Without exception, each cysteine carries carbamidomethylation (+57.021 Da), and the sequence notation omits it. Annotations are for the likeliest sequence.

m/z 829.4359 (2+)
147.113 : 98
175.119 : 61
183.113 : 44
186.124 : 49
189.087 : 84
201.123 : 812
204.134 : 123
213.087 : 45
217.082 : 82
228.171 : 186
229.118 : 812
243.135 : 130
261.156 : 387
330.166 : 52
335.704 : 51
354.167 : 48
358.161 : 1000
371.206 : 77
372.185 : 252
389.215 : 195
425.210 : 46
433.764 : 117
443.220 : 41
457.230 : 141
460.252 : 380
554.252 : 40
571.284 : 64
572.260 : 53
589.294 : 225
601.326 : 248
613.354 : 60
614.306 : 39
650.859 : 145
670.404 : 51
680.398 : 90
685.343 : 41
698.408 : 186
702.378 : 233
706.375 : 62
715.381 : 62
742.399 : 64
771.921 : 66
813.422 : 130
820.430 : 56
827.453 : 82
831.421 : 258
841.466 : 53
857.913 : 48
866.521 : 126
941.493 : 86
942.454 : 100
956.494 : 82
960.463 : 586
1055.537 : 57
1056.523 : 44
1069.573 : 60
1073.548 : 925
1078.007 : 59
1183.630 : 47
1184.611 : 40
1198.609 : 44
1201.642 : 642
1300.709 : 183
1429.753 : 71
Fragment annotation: 147.113 (y1) | 186.124 (y2-H2O) | 201.123 (a2) | 204.134 (y2) | 228.171 (int(VK)) | 229.118 (b2) | 243.135 (int(LE)) | 261.156 (y3) | 330.166 (a3) | 358.161 (b3) | 371.206 (y4-H2O) | 372.185 (y4-NH3) | 389.215 (y4) | 443.220 (y5-NH3) | 457.230 (b4) | 460.252 (y5) | 571.284 (y6-H2O) | 589.294 (y6) | 601.326 (y11^2) | 650.859 (y12^2) | 680.398 (b6-H2O) | 698.408 (b6) | 702.378 (y7) | 706.375 (y13-H2O^2) | 715.381 (y13^2) | 771.921 (y14^2) | 820.430 (precursor-H2O^2) | 827.453 (b7) | 831.421 (y8) | 942.454 (y9-H2O) | 956.494 (b8) | 960.463 (y9) | 1055.537 (y10-H2O) | 1056.523 (y10-NH3) | 1069.573 (b9) | 1073.548 (y10) | 1183.630 (y11-H2O) | 1184.611 (y11-NH3) | 1201.642 (y11) | 1300.709 (y12) | 1429.753 (y13)
Best match: DLEVKLEELEAQGGK (confidence 99%)
Elemental formula: C71H120N18O27
Explained intensity: 86%
Cleavages seen: 14 of 14
Order not fixed by the main ion series: none

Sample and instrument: Sample details: organism: Dichocoenia stokesii; material: coral nubbin (tissue with skeleton). Enzymatic digestion was performed using trypsin. Run on Orbitrap Fusion Lumos.